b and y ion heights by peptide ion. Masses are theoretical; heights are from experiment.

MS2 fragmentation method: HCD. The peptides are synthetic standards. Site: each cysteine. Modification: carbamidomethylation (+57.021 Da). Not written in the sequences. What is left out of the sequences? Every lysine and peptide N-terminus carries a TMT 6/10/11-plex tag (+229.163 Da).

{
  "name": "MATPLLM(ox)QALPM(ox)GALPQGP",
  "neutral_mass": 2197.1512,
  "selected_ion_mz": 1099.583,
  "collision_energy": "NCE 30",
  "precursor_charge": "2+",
  "data": [[398.203, 100, "y4"], [1315.732, 64, "b10"], [1202.647, 29, "b9"], [533.295, 21, "b3"], [883.434, 12, "y9"], [511.287, 10, "y5"], [301.151, 8, "y3"], [743.432, 8, "b5"], [1003.552, 8, "b7"], [1800.962, 8, "b15"], [856.516, 7, "b6"], [1131.610, 7, "b8"]]
}

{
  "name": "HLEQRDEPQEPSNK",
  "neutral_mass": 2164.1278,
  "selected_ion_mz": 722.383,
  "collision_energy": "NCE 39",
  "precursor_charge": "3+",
  "data": [[674.403, 100, "y4"], [504.775, 36, "b6^2"], [569.296, 35, "b7^2"], [367.229, 34, "b1"], [746.373, 31, "b10^2"], [609.356, 24, "b3"], [1028.557, 23, "y7"], [376.276, 19, "y1"], [778.897, 19, "y11^2"], [899.960, 18, "y13^2"], [681.852, 16, "b9^2"], [480.313, 15, "b2"], [490.319, 14, "y2"], [577.351, 14, "y3"], [337.705, 13, "y4^2"], [803.446, 12, "y5"], [447.261, 8, "b5^2"], [843.418, 8, "y12^2"], [514.782, 5, "y7^2"], [617.823, 5, "b8^2"], [737.414, 5, "b4"], [1008.542, 4, "b6"], [1137.585, 4, "b7"], [895.437, 3, "b13^2"], [1491.739, 3, "b10"], [369.211, 2, "b4^2"], [714.868, 2, "y10^2"], [794.899, 2, "b11^2"], [931.505, 2, "y6"], [1157.600, 2, "y8"], [838.416, 1, "b12^2"], [893.515, 1, "b5"], [1272.627, 1, "y9"]]
}

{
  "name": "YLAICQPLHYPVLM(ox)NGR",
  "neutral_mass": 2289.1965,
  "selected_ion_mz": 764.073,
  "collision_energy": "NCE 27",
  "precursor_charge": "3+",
  "data": [[663.366, 100, "b9^2"], [802.424, 84, "y7"], [744.897, 83, "b10^2"], [965.487, 29, "y8"], [978.528, 29, "b6"], [551.777, 24, "y9^2"], [656.845, 21, "y11^2"], [690.439, 21, "b4"], [1188.665, 15, "b8"], [1102.546, 14, "y9"], [850.469, 12, "b5"], [577.355, 10, "b3"], [842.958, 5, "b12^2"], [899.500, 5, "b13^2"], [506.318, 4, "b2"], [606.303, 4, "y5"], [1312.683, 4, "y11"], [393.234, 3, "b1"], [483.247, 3, "y8^2"], [800.890, 3, "y13^2"], [892.950, 3, "y15^2"], [949.492, 3, "y16^2"], [175.119, 2, "y1"], [493.219, 2, "y4"], [705.371, 2, "y6"]]
}

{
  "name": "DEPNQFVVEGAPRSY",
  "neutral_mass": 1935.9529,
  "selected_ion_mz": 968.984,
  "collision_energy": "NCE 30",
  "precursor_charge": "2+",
  "data": [[474.240, 100, "b2"], [345.197, 67, "b1"], [960.462, 67, "b6"], [650.326, 60, "y6"], [522.267, 27, "y4"], [878.437, 27, "y8"], [813.394, 20, "b5"], [1059.531, 20, "b7"], [779.368, 13, "y7"], [834.931, 13, "b13^2"], [977.505, 13, "y9"], [1463.728, 13, "y13"], [685.335, 7, "b4"], [1124.573, 7, "y10"], [1158.599, 7, "b8"], [1287.642, 7, "b9"]]
}

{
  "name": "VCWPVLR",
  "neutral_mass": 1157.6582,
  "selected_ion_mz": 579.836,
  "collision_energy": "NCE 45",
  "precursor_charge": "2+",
  "data": [[175.119, 100, "y1"], [489.269, 96, "b2"], [675.349, 66, "b3"], [329.239, 38, "b1"], [484.324, 23, "y4"], [830.434, 14, "y6"], [670.404, 11, "y5"], [288.203, 9, "y2"], [871.470, 7, "b5"], [387.271, 4, "y3"], [772.401, 4, "b4"]]
}

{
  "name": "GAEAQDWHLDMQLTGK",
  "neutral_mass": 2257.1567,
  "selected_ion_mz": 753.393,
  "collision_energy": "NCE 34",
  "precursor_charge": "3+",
  "data": [[676.825, 100, "b10^2"], [801.394, 93, "b6"], [534.345, 66, "y3"], [562.770, 64, "b8^2"], [647.429, 43, "y4"], [433.297, 39, "y2"], [987.473, 39, "b7"], [1021.555, 34, "y7"], [806.375, 28, "b12^2"], [376.276, 26, "y1"], [775.488, 22, "y5"], [906.528, 21, "y6"], [1134.639, 20, "y8"], [619.312, 19, "b9^2"], [742.346, 18, "b11^2"], [636.353, 16, "y9^2"], [729.392, 13, "y10^2"], [487.271, 12, "b3"], [686.367, 11, "b5"], [558.308, 9, "b4"], [358.229, 5, "b2"], [862.917, 5, "b13^2"], [287.192, 3, "b1"], [986.493, 3, "y15^2"], [1124.532, 3, "b8"], [886.454, 2, "y13^2"], [1271.698, 2, "y9"]]
}

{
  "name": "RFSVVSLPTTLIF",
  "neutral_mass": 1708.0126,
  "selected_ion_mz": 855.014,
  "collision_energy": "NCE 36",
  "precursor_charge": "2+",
  "data": [[659.390, 100, "b10^2"], [1018.625, 85, "b7"], [509.816, 81, "b7^2"], [608.866, 64, "b9^2"], [715.932, 42, "b11^2"], [453.274, 36, "b6^2"], [558.342, 27, "b8^2"], [905.541, 24, "b6"], [279.170, 17, "y2"], [1317.773, 15, "b10"], [818.509, 14, "b5"], [1430.857, 12, "b11"], [772.474, 10, "b12^2"], [166.086, 8, "y1"], [1216.725, 8, "b9"], [719.440, 7, "b4"], [386.271, 3, "b1"]]
}

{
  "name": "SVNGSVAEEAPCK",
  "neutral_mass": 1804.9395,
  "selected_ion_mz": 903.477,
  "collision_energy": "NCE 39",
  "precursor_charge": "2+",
  "data": [[633.359, 100, "y3"], [317.202, 42, "b1"], [674.367, 34, "b5"], [704.396, 34, "y4"], [376.276, 32, "y1"], [416.271, 22, "b2"], [1102.558, 22, "b9"], [773.435, 21, "b6"], [530.314, 20, "b3"], [844.473, 18, "b7"], [973.515, 18, "b8"], [587.335, 14, "b4"], [833.439, 12, "y5"], [1033.519, 12, "y7"], [1173.595, 11, "b10"], [536.306, 9, "y2"], [962.481, 8, "y6"], [1390.683, 3, "y11"], [1132.587, 2, "y8"], [1219.619, 2, "y9"], [1276.641, 2, "y10"]]
}

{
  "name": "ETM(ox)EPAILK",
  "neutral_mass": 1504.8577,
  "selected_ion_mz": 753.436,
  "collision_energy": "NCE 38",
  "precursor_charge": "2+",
  "data": [[770.534, 100, "y5"], [376.276, 89, "y1"], [359.213, 72, "b1"], [489.360, 69, "y2"], [460.260, 39, "b2"], [602.444, 24, "y3"], [736.339, 16, "b4"], [899.576, 12, "y6"], [673.481, 9, "y4"], [607.296, 8, "b3"], [904.428, 7, "b6"], [1017.512, 6, "b7"], [1130.596, 3, "b8"], [385.771, 2, "y5^2"], [833.391, 2, "b5"], [1147.659, 2, "y8"], [1046.612, 1, "y7"]]
}

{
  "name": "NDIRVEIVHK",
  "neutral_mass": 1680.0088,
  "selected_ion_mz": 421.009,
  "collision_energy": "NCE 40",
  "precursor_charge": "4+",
  "data": [[459.240, 100, "b2"], [478.772, 96, "b6^2"], [376.276, 95, "y1"], [257.171, 55, "y2^2"], [513.335, 49, "y2"], [535.314, 20, "b7^2"], [364.716, 17, "b4^2"], [344.213, 16, "b1"], [408.266, 16, "y8^3"], [612.403, 9, "y3"], [414.250, 7, "b5^2"], [584.848, 6, "b8^2"], [306.705, 3, "y3^2"], [572.324, 2, "b3"], [956.536, 2, "b6"], [477.303, 1, "y6^2"]]
}

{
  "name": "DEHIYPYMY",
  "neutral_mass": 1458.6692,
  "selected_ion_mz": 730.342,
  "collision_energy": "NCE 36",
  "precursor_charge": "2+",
  "data": [[611.299, 100, "b3"], [724.383, 41, "b4"], [887.446, 22, "b5"], [474.240, 21, "b2"], [362.695, 19, "b4^2"], [444.227, 15, "b5^2"], [313.122, 7, "y2"], [345.197, 7, "b1"], [492.753, 4, "b6^2"], [573.238, 4, "y4"], [182.081, 3, "y1"], [574.285, 1, "b7^2"]]
}

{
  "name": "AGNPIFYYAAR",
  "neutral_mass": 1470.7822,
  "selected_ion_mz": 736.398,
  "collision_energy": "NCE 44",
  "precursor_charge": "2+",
  "data": [[472.272, 100, "b3"], [175.119, 50, "y1"], [682.409, 32, "b5"], [301.207, 23, "b1"], [829.477, 23, "b6"], [569.324, 16, "b4"], [1000.525, 14, "y8"], [480.257, 10, "y4"], [790.388, 10, "y6"], [317.193, 8, "y3"], [643.320, 7, "y5"], [246.156, 6, "y2"], [992.540, 6, "b7"], [1171.589, 6, "y10"], [903.472, 3, "y7"], [1114.568, 1, "y9"], [1155.604, 1, "b8"]]
}

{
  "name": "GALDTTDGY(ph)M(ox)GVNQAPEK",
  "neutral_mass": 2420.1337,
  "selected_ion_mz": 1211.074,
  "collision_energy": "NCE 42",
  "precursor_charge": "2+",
  "data": [[602.371, 100, "y3"], [586.340, 87, "b4"], [376.276, 62, "y1"], [358.229, 52, "b2"], [903.462, 41, "b7"], [287.192, 29, "b1"], [471.313, 24, "b3"], [673.408, 24, "y4"], [687.387, 11, "b5"], [960.484, 10, "b8"], [505.318, 7, "y2"], [788.435, 7, "b6"], [801.467, 6, "y5"], [1203.513, 6, "b9"], [915.510, 5, "y6"]]
}